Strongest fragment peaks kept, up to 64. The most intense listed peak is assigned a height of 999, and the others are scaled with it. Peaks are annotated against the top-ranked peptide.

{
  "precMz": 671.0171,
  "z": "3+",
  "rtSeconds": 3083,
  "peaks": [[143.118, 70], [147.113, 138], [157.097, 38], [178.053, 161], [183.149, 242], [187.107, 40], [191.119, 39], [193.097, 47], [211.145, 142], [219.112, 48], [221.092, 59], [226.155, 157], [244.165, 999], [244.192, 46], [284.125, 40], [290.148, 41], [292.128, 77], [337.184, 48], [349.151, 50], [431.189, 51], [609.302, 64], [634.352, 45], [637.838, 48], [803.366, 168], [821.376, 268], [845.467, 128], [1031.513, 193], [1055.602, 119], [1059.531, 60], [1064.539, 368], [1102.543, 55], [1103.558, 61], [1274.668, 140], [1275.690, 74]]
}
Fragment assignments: 147.113 = y1 +K | 244.165 = y2 +P | 634.352 = y5 +FKD | 1064.539 = y9 | 1274.668 = y11 +PL | 637.838 = y11^2+ | 157.097 = b2 +VG | 226.155 = y2-H2O | 431.189 = b4-NH3 | 183.149 = int PL-CO | 191.119 = int AF-CO | 193.097 = int GY-CO | 211.145 = int PL | 219.112 = int AF | 221.092 = int GY | 284.125 = int PDA | 290.148 = int AFA | 292.128 = int YQ | 349.151 = int GYQ
Suggested sequence: VGYQAFAPLPDAFFKDPK (highly likely, 90%)
Modifications: none; Formula: C98H139N21O25; Calculated monoisotopic mass: 2010.0251 Da; Precursor mass error: +2.2 ppm; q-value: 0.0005; Source protein: Oligopeptide/dipeptide ABC transporter periplasmic protein (RAM_42085, A0A9R0UDA5); Residues: 179-196; Protein's organism: Amycolatopsis mediterranei; Stretches of unproven order: V1-G2, Y3-A7, P8-L9, P10-F13, F14-D16

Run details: In terms of species, the sample is from Amycolatopsis mediterranei S699. Experimental condition: material: cells. Protease for the digest: trypsin. For these measurements the instrument was Q Exactive.